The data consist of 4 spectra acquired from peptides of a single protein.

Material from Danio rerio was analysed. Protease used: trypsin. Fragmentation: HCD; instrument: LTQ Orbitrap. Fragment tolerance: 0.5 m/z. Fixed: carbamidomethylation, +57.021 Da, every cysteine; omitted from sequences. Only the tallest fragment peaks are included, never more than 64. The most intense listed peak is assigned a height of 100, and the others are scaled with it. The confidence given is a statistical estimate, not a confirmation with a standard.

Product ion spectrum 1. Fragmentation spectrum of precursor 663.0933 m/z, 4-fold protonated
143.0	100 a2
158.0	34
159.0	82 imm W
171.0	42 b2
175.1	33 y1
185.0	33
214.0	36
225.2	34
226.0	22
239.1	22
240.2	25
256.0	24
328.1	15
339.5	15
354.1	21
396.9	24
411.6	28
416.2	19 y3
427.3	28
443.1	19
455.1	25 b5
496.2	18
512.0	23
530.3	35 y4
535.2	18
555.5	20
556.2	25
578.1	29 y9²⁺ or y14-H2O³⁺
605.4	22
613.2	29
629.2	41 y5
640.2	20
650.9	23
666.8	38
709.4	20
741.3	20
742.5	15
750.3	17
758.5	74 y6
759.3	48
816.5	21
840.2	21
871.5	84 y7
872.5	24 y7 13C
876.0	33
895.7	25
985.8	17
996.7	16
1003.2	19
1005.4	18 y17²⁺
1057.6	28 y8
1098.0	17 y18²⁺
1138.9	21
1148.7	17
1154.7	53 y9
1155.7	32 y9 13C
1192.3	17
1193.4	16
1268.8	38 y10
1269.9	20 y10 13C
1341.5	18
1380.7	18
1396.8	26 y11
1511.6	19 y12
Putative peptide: GLVNAWTSATHDKNPWIEVNLQR
Conf.: 99%
Next best: nothing close

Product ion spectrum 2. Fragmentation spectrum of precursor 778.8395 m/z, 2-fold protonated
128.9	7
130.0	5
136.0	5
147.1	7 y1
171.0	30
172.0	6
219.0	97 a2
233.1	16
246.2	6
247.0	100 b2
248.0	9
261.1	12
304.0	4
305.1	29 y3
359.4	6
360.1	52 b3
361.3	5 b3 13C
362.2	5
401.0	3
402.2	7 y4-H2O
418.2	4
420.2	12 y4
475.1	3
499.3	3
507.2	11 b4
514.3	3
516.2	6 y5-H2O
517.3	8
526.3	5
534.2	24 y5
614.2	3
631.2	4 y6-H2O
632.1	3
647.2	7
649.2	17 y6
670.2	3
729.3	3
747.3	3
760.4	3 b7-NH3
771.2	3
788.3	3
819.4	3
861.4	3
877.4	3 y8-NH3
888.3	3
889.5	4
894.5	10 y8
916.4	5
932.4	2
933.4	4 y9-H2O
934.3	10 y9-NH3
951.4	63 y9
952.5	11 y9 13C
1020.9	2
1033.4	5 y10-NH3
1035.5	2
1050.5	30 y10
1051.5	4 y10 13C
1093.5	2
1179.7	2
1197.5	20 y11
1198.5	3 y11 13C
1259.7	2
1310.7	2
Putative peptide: DMIFVGNMDNDGTK
Conf.: 99%
Next best: nothing close

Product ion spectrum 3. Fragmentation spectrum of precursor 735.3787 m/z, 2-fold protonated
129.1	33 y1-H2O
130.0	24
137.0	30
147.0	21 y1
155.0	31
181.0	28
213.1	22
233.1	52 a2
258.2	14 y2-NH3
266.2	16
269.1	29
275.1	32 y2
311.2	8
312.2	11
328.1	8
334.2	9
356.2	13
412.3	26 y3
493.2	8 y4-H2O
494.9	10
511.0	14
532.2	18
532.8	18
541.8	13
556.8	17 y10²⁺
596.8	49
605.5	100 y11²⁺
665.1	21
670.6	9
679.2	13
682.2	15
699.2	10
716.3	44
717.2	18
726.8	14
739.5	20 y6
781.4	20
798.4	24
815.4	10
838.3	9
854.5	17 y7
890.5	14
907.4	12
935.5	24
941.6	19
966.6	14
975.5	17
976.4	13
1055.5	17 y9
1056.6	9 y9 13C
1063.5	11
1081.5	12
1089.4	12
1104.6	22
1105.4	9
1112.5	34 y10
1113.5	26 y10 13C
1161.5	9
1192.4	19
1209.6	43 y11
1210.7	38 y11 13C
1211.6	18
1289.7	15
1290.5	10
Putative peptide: IFPGNSDNNVHKK
Conf.: 99%
Next best: nothing close

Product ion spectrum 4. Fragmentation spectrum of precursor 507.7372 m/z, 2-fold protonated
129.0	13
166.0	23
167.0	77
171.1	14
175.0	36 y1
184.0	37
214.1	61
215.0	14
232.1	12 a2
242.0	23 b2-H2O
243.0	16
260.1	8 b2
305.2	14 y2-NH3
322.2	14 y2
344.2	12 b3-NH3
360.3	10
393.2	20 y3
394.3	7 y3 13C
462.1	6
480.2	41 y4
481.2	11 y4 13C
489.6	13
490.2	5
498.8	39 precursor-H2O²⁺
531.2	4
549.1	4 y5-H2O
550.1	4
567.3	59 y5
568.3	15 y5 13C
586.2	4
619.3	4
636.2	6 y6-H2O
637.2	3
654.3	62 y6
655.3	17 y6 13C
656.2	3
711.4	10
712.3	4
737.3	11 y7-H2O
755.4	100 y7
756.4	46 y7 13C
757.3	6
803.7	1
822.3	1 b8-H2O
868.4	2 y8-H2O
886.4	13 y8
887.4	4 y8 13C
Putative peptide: QMTSSSAFR
Conf.: 99%
Next best: nothing close

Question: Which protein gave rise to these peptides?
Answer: Milk fat globule EGF and factor V/VIII domain-containing b (mfge8b, A0A2R8QFX4).

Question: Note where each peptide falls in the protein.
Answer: GLVNAWTSATHDKNPWIEVNLQR (195-217), DMIFVGNMDNDGTK (263-276), QMTSSSAFR (335-343), IFPGNSDNNVHKK (433-445).

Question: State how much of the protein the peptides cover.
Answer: 59/479 residues (12%).